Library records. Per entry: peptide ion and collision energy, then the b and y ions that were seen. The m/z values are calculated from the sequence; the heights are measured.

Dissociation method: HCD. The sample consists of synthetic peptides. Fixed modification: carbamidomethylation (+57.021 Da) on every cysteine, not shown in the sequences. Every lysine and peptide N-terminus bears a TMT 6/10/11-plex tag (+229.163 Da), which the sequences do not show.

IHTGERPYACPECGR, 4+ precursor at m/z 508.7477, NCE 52
-----
- 175.119   35 <y1>
- 232.140   19 <y2>
- 240.660   14 <b2(2+)>
- 291.184   4 <b3(2+)>
- 308.514   2 <b6(3+)>
- 309.637   4 <y5(2+)>
- 319.695   5 <b4(2+)>
- 343.254   100 <b1>
- 384.216   5 <b5(2+)>
- 392.171   50 <y3>
- 462.267   9 <b6(2+)>
- 480.313   24 <b2>
- 510.793   2 <b7(2+)>
- 521.214   24 <y4>
- 581.361   3 <b3>
- 592.325   5 <b8(2+)>
- 618.266   31 <y5>
- 627.843   1 <b9(2+)>
- 638.382   3 <b4>
- 767.425   4 <b5>
- 778.297   2 <y6>
- 1109.450   2 <y9>
-----

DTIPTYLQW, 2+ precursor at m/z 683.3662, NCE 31
-----
- 205.097   8 <y1>
- 333.156   10 <y2>
- 345.197   2 <b1>
- 446.245   19 <b2>
- 559.329   90 <b3>
- 656.382   4 <b4>
- 757.429   60 <b5>
- 807.404   2 <y6>
- 920.493   100 <b6>
- 1033.577   41 <b7>
- 1161.635   12 <b8>
-----

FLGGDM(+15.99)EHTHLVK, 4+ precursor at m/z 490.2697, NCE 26
-----
- 238.176   4 <y2(2+)>
- 294.718   9 <y3(2+)>
- 321.869   5 <y6(3+)>
- 363.247   4 <y4(2+)>
- 364.884   1 <y7(3+)>
- 376.276   100 <y1>
- 377.239   19 <b1>
- 413.771   9 <y5(2+)>
- 413.895   13 <y8(3+)>
- 452.238   6 <y9(3+)>
- 457.550   11 <b10(3+)>
- 471.245   5 <y10(3+)>
- 475.344   97 <y2>
- 482.301   15 <y6(2+)>
- 495.245   10 <b11(3+)>
- 527.947   1 <y12(3+)>
- 528.268   5 <b12(3+)>
- 546.822   14 <y7(2+)>
- 547.344   24 <b3>
- 566.768   5 <b8(2+)>
- 588.428   14 <y3>
- 604.366   14 <b4>
- 617.292   8 <b9(2+)>
- 620.339   8 <y8(2+)>
- 685.822   56 <b10(2+)>
- 706.364   4 <y10(2+)>
- 719.393   32 <b5>
- 725.487   3 <y4>
- 734.874   6 <y11(2+)>
- 742.364   10 <b11(2+)>
- 826.535   2 <y5>
- 866.428   2 <b6>
- 995.471   2 <b7>
-----

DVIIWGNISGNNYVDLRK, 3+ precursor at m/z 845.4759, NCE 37
-----
- 266.692   2 <y2(2+)>
- 323.234   93 <y3(2+)>
- 345.197   65 <b1>
- 376.276   38 <y1>
- 380.748   4 <y4(2+)>
- 430.282   1 <y5(2+)>
- 444.266   71 <b2>
- 511.813   4 <y6(2+)>
- 532.377   4 <y2>
- 557.350   100 <b3>
- 568.835   4 <y7(2+)>
- 625.856   4 <y8(2+)>
- 645.461   44 <y3>
- 654.367   7 <y9(2+)>
- 670.434   87 <b4>
- 697.883   13 <y10(2+)>
- 754.425   8 <y11(2+)>
- 760.488   13 <y4>
- 811.447   9 <y12(2+)>
- 839.957   25 <y13(2+)>
- 856.513   18 <b5>
- 859.556   6 <y5>
- 913.534   18 <b6>
- 932.997   34 <y14(2+)>
- 989.539   20 <y15(2+)>
- 1022.620   6 <y6>
- 1027.577   27 <b7>
- 1046.081   8 <y16(2+)>
- 1080.076   3 <b17(2+)>
- 1095.615   6 <y17(2+)>
- 1136.662   6 <y7>
- 1140.661   8 <b8>
- 1227.693   4 <b9>
- 1250.705   4 <y8>
- 1284.715   1 <b10>
- 1307.727   11 <y9>
- 1394.759   23 <y10>
- 1398.758   2 <b11>
- 1507.843   5 <y11>
- 1621.886   2 <y12>
- 1678.907   8 <y13>
- 1864.987   4 <y14>
-----

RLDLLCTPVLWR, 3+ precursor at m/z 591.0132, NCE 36
-----
- 175.119   22 <y1>
- 193.639   4 <b1(2+)>
- 307.695   100 <b3(2+)>
- 335.705   9 <y5(2+)>
- 361.198   5 <y2>
- 364.237   12 <b4(2+)>
- 386.271   2 <b1>
- 420.779   12 <b5(2+)>
- 474.282   11 <y3>
- 500.794   16 <b6(2+)>
- 551.318   14 <b7(2+)>
- 573.351   8 <y4>
- 599.844   3 <b8(2+)>
- 614.382   7 <b3>
- 649.379   13 <b9(2+)>
- 670.404   50 <y5>
- 705.921   6 <b10(2+)>
- 727.466   7 <b4>
- 771.451   13 <y6>
- 798.960   1 <b11(2+)>
- 840.550   5 <b5>
- 931.482   16 <y7>
- 1000.581   2 <b6>
- 1044.566   4 <y8>
- 1101.629   3 <b7>
- 1157.650   12 <y9>
- 1297.750   1 <b9>
-----

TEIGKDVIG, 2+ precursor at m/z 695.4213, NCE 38
-----
- 189.123   1 <y2>
- 331.218   11 <b1>
- 460.260   24 <b2>
- 494.316   5 <b5(2+)>
- 530.316   4 <y8(2+)>
- 551.829   100 <b6(2+)>
- 573.345   10 <b3>
- 601.363   34 <b7(2+)>
- 630.366   4 <b4>
- 657.905   18 <b8(2+)>
- 760.477   2 <y5>
- 817.498   11 <y6>
- 930.582   7 <y7>
- 1059.625   5 <y8>
-----

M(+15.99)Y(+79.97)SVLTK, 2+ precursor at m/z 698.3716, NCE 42
-----
- 376.276   100 <y1>
- 377.206   12 <b1>
- 477.323   80 <y2>
- 590.407   53 <y3>
- 620.235   2 <b2>
- 689.476   23 <y4>
- 707.267   3 <b3>
- 776.508   17 <y5>
- 806.336   4 <b4>
- 919.420   2 <b5>
- 1019.538   11 <y6>
-----

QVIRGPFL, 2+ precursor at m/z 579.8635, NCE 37
-----
- 132.102   12 <y1>
- 279.170   19 <y2>
- 358.229   83 <b1>
- 363.745   97 <b4(2+)>
- 376.223   29 <y3>
- 392.256   36 <b5(2+)>
- 433.245   24 <y4>
- 440.782   17 <b6(2+)>
- 457.297   100 <b2>
- 514.316   34 <b7(2+)>
- 570.381   81 <b3>
- 589.346   14 <y5>
- 702.430   26 <y6>
- 726.482   10 <b4>
- 801.498   55 <y7>
-----

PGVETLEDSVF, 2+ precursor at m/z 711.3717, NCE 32
-----
- 166.086   18 <y1>
- 265.155   17 <y2>
- 384.244   3 <b2>
- 467.214   2 <y4>
- 483.313   24 <b3>
- 612.355   50 <b4>
- 713.403   95 <b5>
- 826.487   100 <b6>
- 955.530   33 <b7>
- 1070.557   26 <b8>
- 1157.589   42 <b9>
- 1256.657   3 <b10>
-----